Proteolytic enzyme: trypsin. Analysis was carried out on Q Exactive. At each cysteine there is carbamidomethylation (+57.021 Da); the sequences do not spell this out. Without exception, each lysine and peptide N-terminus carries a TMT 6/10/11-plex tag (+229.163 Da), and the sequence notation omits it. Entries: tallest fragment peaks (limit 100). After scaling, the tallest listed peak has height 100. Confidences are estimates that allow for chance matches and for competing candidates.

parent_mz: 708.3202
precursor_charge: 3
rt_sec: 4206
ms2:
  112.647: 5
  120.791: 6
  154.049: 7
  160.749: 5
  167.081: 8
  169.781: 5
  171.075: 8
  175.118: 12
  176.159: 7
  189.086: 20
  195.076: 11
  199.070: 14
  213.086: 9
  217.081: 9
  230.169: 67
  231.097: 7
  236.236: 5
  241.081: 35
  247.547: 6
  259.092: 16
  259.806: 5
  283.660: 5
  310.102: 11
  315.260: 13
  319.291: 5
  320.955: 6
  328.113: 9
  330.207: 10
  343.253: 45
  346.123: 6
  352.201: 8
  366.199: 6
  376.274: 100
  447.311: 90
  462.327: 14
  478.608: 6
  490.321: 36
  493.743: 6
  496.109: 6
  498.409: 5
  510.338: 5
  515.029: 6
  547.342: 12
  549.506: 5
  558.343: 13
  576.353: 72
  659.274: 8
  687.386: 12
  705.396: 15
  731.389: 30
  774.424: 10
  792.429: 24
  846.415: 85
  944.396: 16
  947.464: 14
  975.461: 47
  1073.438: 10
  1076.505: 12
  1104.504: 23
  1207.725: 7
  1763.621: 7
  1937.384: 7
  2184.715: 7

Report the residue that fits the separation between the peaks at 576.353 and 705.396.
Spacing 129.043 -> glutamate (E), residue mass 129.043.

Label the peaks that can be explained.
y1: 376.274
y2: 447.311
y3: 576.353
y4: 705.396
y5: 792.429
b1: 343.253
b2: 490.321
b3: 547.342
b6: 944.396
b7: 1073.438
y3-H2O: 558.343
y4-H2O: 687.386
y5-H2O: 774.424
b5-H3PO4: 731.389
b6-H3PO4: 846.415
b7-H3PO4: 975.461
b8-H3PO4: 1104.504
a1: 315.260
a2: 462.327
internal ES-CO: 189.086
internal ES-H2O: 199.070
internal ES: 217.081
internal EE-CO: 231.097
internal EE-H2O: 241.081
internal EE: 259.092
internal EES-H2O: 328.113
internal EES: 346.123
whole tag: 230.169

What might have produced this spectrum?
* LFGS[+79.9663]DDEEESEEAK, 0.99

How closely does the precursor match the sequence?
-0.4 ppm, based on a calculated m/z of 708.3205.

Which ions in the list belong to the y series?
y1, y2, y3, y4 and y5.

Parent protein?
Elongation factor 1-beta (EEF1B2, P24534), residues 103 to 116.

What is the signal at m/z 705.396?
m/z 705.396, ion y4, the last 4 residues (EEAK), charge 1+.